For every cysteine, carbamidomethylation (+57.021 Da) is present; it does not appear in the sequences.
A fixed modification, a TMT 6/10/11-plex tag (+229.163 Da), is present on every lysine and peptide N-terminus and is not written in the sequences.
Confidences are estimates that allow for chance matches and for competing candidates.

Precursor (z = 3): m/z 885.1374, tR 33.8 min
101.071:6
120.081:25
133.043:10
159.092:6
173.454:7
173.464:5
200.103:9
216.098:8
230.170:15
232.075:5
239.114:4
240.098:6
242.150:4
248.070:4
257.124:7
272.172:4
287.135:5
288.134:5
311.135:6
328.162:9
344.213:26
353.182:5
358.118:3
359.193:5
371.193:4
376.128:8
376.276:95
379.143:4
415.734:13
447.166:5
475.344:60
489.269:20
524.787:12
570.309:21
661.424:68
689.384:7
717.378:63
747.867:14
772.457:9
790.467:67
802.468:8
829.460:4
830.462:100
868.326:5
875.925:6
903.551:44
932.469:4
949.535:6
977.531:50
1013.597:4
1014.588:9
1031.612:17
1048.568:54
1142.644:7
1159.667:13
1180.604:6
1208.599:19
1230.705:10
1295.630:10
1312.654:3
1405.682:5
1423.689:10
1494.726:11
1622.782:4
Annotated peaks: y1 +K 376.276 | y2 +V 475.344 | y3 +W 661.424 | y4 +E 790.467 | y5 +L 903.551 | y6 +Q 1031.612 | y7 +Q 1159.667 | y8 +A 1230.705 | b1 +N 344.213 | b3 +PE 570.309 | b4 +F 717.378 | b5 +I 830.462 | b6 +F 977.531 | b7 +A 1048.568 | b8 +C 1208.599 | b9 +S 1295.630 | b10 +Q 1423.689 | b11 +A 1494.726 | b12 +Q 1622.782 | y4-H2O 772.457 | y6-H2O 1013.597 | y6-NH3 1014.588 | y7-NH3 1142.644 | b10-H2O 1405.682 | a4 689.384 | a5 802.468 | a6 949.535 | a8 1180.604 | int QA 200.103 | int SQ 216.098 | int AC 232.075 | int QL 242.150 | int CS 248.070 | int QQ 257.124 | int SQA 287.135 | int QAQ 328.162 | int QLE-H2O 353.182 | int CSQ-H2O 358.118 | int QLE 371.193 | int CSQ 376.128 | int FAC 379.143 | int ACSQ 447.166 | immonium Q 101.071 | immonium F 120.081 | immonium C(cam) 133.043 | immonium W 159.092 | whole tag 230.170
Peptide call: NPEFIFACSQAQQLEWVK
How sure: 99%
Modifications: only the fixed ones; Mass error: +4.8 ppm; Bond coverage: 16 of 17; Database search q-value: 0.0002; Protein match: Alpha-mannosidase 2C1 (MAN2C1, Q9NTJ4); Position in protein: 290-307; Protein's organism: Homo sapiens; Order not shown by the fragments: P2-E3

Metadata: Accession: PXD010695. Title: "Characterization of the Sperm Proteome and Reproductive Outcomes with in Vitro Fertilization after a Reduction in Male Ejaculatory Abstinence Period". Sampled organism(s): Homo sapiens. Sample details: material: sperm from semen; clinical group: normal. Proteins were cut into peptides with trypsin. The peptide ions were fragmented by HCD; the mass spectrometer was Orbitrap Fusion.